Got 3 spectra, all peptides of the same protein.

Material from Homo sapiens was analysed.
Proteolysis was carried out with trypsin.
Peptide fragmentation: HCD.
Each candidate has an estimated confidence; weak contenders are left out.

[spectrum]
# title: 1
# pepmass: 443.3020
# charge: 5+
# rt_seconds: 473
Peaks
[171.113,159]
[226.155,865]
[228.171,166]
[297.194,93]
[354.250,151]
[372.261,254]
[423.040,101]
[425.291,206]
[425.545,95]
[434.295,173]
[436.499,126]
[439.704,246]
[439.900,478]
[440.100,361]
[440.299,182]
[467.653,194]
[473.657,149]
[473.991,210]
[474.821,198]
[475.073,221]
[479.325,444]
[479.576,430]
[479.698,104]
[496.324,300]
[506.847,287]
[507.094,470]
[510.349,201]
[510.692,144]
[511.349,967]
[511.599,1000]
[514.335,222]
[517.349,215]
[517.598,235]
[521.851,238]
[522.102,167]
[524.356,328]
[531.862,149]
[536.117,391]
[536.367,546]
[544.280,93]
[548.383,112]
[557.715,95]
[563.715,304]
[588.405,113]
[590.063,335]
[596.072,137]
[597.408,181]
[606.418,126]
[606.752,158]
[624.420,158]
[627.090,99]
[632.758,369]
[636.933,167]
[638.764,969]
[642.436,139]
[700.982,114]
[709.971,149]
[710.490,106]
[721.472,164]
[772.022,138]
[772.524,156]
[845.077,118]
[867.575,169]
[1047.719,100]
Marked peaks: 372.261 y3 | 514.335 y5 | 642.436 y6 | 867.575 y8 | 434.295 y8++ | 597.408 y11++ | 709.971 y13++ | 473.657 y13+++ | 845.077 y16++ | 563.715 y16+++ | 606.418 y17+++ | 638.764 y18+++ | 171.113 b2 | 524.356 b5 | 510.349 b10++ | 354.250 y3-H2O | 425.291 y4-H2O | 439.704 precursor-H2O^5 | 439.900 precursor-NH3^5 | 297.194 internal-PKA | 496.324 internal-PKAAK | 440.100 precursor-NH3^5 isotope | 440.299 precursor-NH3^5 2nd isotope | 473.991 y13+++ isotope | 606.752 y17+++ isotope
Putative peptide: AVKPKAAKPKVVKPKKAAPKK
Assignment confidence: very strong, 99%
Could also be: n/a

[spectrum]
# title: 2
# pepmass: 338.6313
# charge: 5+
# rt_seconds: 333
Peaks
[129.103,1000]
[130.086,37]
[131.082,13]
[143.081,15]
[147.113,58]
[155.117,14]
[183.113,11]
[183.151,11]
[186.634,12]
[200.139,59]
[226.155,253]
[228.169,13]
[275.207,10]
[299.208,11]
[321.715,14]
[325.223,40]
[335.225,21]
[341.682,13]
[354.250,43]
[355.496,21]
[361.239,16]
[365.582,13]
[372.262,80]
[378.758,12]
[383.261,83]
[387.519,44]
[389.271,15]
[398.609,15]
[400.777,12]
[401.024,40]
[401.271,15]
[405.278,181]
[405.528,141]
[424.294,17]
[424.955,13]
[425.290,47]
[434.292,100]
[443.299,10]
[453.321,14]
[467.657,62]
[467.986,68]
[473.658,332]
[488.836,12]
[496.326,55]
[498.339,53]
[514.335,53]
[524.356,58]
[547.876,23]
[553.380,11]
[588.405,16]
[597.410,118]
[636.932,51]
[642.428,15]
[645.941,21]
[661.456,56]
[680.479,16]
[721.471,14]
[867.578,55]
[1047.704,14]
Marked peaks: 147.113 y1 | 275.207 y2 | 372.262 y3 | 186.634 y3++ | 443.299 y4 | 514.335 y5 | 642.428 y6 | 321.715 y6++ | 867.578 y8 | 434.292 y8++ | 498.339 y9++ | 547.876 y10++ | 365.582 y10+++ | 597.410 y11++ | 398.609 y11+++ | 661.456 y12++ | 473.658 y13+++ | 143.081 b2 | 496.326 b5 | 1047.704 b10 | 524.356 b10++ | 588.405 b11++ | 129.103 y1-H2O | 130.086 y1-NH3 | 354.250 y3-H2O | 425.290 y4-H2O | 335.225 precursor-NH3^5 | 325.223 internal-PKV | 424.294 internal-PKVV | 453.321 internal-KPKV
Putative peptide: AAKPKVVKPKKAAPKK
Assignment confidence: very strong, 99%
Could also be: n/a

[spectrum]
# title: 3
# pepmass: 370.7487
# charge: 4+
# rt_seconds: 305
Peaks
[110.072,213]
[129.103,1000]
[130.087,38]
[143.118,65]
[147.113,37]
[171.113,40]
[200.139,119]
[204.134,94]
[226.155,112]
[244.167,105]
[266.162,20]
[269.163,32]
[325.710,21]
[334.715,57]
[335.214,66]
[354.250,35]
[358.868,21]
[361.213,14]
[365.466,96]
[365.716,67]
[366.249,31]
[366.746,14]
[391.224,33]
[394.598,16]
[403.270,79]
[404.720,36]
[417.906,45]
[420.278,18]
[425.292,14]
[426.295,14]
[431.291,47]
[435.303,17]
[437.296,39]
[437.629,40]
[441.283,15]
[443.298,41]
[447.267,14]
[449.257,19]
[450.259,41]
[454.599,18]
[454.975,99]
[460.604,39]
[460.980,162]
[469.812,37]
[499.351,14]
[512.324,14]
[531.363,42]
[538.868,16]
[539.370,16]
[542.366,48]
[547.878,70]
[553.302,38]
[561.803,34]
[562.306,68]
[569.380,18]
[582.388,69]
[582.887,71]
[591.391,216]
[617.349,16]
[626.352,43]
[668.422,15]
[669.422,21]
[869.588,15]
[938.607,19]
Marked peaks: 147.113 y1 | 244.167 y2 | 443.298 y4 | 542.366 y5 | 869.588 y8 | 435.303 y8++ | 499.351 y9++ | 547.878 y10++ | 591.391 y11++ | 394.598 y11+++ | 437.296 y12+++ | 460.980 y13+++ | 171.113 b2 | 938.607 b9 | 469.812 b9++ | 129.103 y1-H2O | 130.087 y1-NH3 | 226.155 y2-H2O | 354.250 y3-H2O | 539.370 y10-NH3++ | 582.388 y11-H2O++ | 582.887 y11-NH3++ | 143.118 a2 | 366.249 precursor-H2O++++ | 441.283 internal-KSPK | 437.629 y12+++ isotope
Putative peptide: VAKSPKKAKVAKPK
Assignment confidence: very strong, 99%
Could also be: n/a

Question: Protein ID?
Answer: Histone H1.2 (H1-2, P16403).

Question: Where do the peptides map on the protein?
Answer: VAKSPKKAKVAKPK (170-183), AVKPKAAKPKVVKPKKAAPKK (192-212), AAKPKVVKPKKAAPKK (197-212).

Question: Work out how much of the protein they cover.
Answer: Covered: 35 of 213 residues = 16%.